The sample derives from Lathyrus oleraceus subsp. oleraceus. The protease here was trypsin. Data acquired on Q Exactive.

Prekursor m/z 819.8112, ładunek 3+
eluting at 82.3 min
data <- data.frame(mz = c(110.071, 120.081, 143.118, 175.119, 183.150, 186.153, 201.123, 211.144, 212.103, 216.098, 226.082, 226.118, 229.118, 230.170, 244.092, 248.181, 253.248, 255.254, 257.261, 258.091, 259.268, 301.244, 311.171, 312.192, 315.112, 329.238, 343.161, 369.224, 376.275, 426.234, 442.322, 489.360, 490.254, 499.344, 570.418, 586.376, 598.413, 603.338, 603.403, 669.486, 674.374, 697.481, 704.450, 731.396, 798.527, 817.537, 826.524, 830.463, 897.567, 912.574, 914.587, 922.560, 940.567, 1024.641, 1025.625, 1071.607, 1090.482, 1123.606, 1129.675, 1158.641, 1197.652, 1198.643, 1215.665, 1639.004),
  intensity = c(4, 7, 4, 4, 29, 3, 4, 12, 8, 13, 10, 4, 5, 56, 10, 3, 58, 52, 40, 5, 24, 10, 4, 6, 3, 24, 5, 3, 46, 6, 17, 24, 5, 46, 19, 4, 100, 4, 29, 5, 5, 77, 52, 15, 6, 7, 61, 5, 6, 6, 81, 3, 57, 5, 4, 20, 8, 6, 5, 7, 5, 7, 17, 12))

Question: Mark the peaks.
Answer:
376.275: y1
489.360: y2
603.403: y3
704.450: y4
817.537: y5
914.587: y6
1129.675: y8
329.238: b1
442.322: b2
499.344: b3
598.413: b4
697.481: b5
826.524: b6
940.567: b7
1071.607: b8
1158.641: b9
1215.665: b10
586.376: y3-NH3
897.567: y6-NH3
1024.641: y7-H2O
1025.625: y7-NH3
922.560: b7-H2O
1197.652: b10-H2O
1198.643: b10-NH3
301.244: a1
570.418: a4
669.486: a5
798.527: a6
912.574: a7
183.150: internal PI-CO
201.123: internal LS
211.144: internal PI
216.098: internal SQ
226.082: internal EN-H2O
226.118: internal QP
229.118: internal VE
244.092: internal EN
312.192: internal PIT
343.161: internal VEN
426.234: internal LSQP
230.170: cleaved tag

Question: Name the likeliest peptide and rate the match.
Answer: (tmt)-VLGVVENMSGLSQPITNLK(tmt) (prob. 99%)

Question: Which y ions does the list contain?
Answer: y1, y2, y3, y4, y5, y6 and y8.

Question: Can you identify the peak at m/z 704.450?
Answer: The ion y4 accounts for m/z 704.450: the last 4 residues (TNLK), charge 1+.

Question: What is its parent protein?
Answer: Cytosolic Fe-S cluster assembly factor NBP35 (NBP35, A0A9D5A310, Pisum sativum), residues 227 to 245.

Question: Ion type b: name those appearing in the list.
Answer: b1, b2, b3, b4, b5, b6, b7, b8, b9 and b10.